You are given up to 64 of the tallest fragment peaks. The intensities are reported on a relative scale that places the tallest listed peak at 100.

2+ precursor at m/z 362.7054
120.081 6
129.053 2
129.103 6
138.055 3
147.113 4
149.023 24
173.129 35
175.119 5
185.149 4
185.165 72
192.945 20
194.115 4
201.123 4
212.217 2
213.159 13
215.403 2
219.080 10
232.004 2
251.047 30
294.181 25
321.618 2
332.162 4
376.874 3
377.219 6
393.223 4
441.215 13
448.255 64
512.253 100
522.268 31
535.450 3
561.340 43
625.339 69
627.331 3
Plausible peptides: {"VLAM(ox)FK": "near certain, 99%"}
PTMs: oxidation on M4; Elemental formula: C34H57N7O8S; Matched intensity: 70%; Bond coverage: 5 of 5; Protein's organism: Homo sapiens; Measured neutral mass: 723.396 Da; Residues whose order the peaks leave open: none
Peak annotations:
- 512.253: y4
- 185.165: a2
- 625.339: y5
- 448.255: y4-CH4SO
- 561.340: y5-CH4SO
- 294.181: y2
- 441.215: y3
- 213.159: b2
- 219.080: internal AM(ox)
- 120.081: immonium F
- 129.103: y1-H2O
- 377.219: y3-CH4SO
- 332.162: internal LAM(ox)
- 147.113: y1

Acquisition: In terms of species, the sample is from Homo sapiens. The sample was digested using trypsin. Fragmentation: HCD.